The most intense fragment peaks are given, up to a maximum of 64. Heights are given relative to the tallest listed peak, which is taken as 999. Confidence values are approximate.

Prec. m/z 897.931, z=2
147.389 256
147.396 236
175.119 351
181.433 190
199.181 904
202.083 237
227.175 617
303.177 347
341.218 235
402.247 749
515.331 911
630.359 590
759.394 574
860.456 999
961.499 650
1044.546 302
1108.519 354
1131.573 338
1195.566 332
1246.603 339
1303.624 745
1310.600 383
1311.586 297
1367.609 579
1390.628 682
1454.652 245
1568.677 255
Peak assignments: y7 860.456 | y4 515.331 | a2 199.181 | y3 402.247 | y8 961.499 | b2 227.175 | y5 630.359 | y12 1367.609 | y6 759.394 | y11 1310.600 | y9 1108.519 | y1 175.119 | y2 303.177 | y10 1195.566 | y14 1568.677 | y13 1454.652 | NS internal 202.083 | b3 341.218
Peptide matches: {"ILNSGN[+0.9840]SM[+15.9949]TTEDIVQR": "98%"}
PTMs: deamidation on N6 and oxidation on M8
Monoisotopic mass: 1793.8465 Da
Intensity explained: 73%
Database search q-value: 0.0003
Organism: Trichoplusia ni
Observed mass: 1793.847 Da
Order taken from the database: none

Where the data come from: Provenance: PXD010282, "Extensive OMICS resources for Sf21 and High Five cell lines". Organisms in this study: Spodoptera frugiperda and Trichoplusia ni. The sample: strain: High Five; material: cells; extract: tryptic peptides, high pH reversed-phase prefractionated; method: MaxQuant Andromeda peak list, HCD FTMS. Digestion: trypsin. Peaks come from MaxQuant's processed lists, in which most multiply charged fragments are given as 1+.